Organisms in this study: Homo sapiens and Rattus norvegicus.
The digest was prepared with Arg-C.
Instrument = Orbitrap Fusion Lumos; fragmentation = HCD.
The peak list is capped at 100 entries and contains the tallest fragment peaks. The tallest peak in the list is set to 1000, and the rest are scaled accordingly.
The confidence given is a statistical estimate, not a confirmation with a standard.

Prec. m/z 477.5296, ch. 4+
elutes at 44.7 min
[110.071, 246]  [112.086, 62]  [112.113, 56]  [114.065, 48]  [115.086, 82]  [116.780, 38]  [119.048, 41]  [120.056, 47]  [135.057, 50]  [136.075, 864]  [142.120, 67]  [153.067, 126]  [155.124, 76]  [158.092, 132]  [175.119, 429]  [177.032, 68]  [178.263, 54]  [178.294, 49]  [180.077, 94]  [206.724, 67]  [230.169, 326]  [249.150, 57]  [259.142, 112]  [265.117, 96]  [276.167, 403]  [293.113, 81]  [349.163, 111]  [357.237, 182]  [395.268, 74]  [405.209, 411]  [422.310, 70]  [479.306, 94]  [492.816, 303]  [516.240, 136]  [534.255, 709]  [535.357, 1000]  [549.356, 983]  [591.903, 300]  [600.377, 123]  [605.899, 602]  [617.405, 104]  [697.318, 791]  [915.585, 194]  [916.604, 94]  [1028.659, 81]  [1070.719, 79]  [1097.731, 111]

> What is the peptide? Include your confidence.
GGVK[TMT6plex]RISGLIYEETR - high, 99%

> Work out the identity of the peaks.
175.119: y1, 276.167: y2, 405.209: y3, 534.255: y4, 697.318: y5, 349.163: y5++, 492.816: b8++, 549.356: b9++, 605.899: b10++, 158.092: y1-NH3, 259.142: y2-NH3, 516.240: y4-H2O, 293.113: internal-YE, 136.075: imm Y, 230.169: tag ion

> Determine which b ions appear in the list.
b8, b9 and b10.